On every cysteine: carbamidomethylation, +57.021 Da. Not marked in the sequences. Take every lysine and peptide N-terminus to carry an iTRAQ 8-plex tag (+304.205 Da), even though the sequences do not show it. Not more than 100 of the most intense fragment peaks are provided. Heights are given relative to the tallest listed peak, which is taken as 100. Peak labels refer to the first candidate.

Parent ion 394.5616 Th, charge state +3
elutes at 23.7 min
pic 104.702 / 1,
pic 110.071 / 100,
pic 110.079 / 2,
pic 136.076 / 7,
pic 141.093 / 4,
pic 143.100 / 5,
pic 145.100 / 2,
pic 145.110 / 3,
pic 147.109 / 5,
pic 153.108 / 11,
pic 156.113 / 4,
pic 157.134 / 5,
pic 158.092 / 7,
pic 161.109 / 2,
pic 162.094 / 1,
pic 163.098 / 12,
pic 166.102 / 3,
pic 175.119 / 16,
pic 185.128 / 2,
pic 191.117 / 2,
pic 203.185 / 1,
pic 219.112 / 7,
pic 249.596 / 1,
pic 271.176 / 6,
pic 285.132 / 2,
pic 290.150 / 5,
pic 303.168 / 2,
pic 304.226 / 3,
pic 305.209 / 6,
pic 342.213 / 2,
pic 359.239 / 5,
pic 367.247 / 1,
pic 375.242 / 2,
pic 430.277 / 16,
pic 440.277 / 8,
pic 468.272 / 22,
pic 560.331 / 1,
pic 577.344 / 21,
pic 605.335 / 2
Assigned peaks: imm. H at 110.071, imm. Y at 136.076, AL-CO internal at 157.134, y1-NH3 at 158.092, y1 at 175.119, AL internal at 185.128, FA-CO internal at 191.117, FA internal at 219.112, y2-NH3 at 271.176, HF internal at 285.132, FAA internal at 290.150, b2++ at 303.168, whole tag at 305.209, y3-NH3 at 342.213, y3 at 359.239, y4 at 430.277, a1 at 440.277, b1 at 468.272, y5 at 577.344, b2 at 605.335
Interpretation: YHFAALR
Reliability: 95%
Modified residues: only the fixed ones; Elemental formula: C49[13C]7H84N15[15N]O12; Theoretical neutral mass: 1180.6660 Da; Intensity explained: 79%; Backbone bonds with an ion: 5 of 6; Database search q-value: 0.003; Observed mass: 1180.663 Da

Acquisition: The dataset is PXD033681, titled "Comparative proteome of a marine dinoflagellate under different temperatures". The analysed material came from Prorocentrum donghaiense. Recorded for this sample: material: cells; medium: K medium in filtered seawater (30 psu); itraq mix: 19, 22, 25 and 28 °C, two biological replicates each. Proteolysis was carried out with trypsin. The peptide ions were fragmented by HCD; the mass spectrometer was Q Exactive.